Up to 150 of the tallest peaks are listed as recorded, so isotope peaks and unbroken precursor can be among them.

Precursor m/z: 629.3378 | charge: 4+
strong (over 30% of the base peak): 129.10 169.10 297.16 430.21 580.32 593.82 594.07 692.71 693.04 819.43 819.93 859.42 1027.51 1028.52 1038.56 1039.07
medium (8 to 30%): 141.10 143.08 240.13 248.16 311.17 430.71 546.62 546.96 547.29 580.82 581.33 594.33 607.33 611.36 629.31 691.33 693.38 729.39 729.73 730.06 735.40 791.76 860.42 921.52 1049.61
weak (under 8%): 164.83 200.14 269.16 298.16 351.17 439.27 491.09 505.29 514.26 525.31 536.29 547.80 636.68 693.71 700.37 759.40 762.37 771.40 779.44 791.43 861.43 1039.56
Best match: AAPAQPAAAKPAAATAKPAPAGGAEETK (probable, 90%)
PTMs: none; Formula: C109H180N32O36; Cleavages seen: 13 of 27; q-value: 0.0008
Fragment annotation: {"693.04": "y23^3 M+1", "1027.51": "y11", "297.16": "PAQ internal", "692.71": "y23^3", "594.07": "y26^4 M+1", "593.82": "y26^4", "819.93": "y18^2 M+1", "819.43": "y18^2", "129.10": "y1-H2O", "1028.52": "y11 M+1", "859.42": "y9", "430.21": "y9^2", "169.10": "AP internal", "1039.07": "y23^2 M+1", "1038.56": "y23^2", "693.38": "y23^3 M+2", "311.17": "b4", "141.10": "AP-CO internal", "240.13": "b3", "248.16": "y2", "594.33": "y26^4 M+2", "691.33": "y7", "546.62": "y18^3", "546.96": "y18^3 M+1", "735.40": "y16^2", "430.71": "y9^2 M+1", "860.42": "y9 M+1", "607.33": "b7", "143.08": "b2", "547.29": "y18^3 M+2", "439.27": "PAAAK internal", "762.37": "y8", "791.43": "y26^3", "298.16": "PAQ internal M+1", "514.26": "y11^2", "1039.56": "y23^2 M+2", "536.29": "b6", "636.68": "y21^3", "693.71": "y23^3 M+3", "200.14": "AK internal"}

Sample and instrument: The digest was prepared with trypsin. Instrument used: Q Exactive. Fragmentation used: HCD.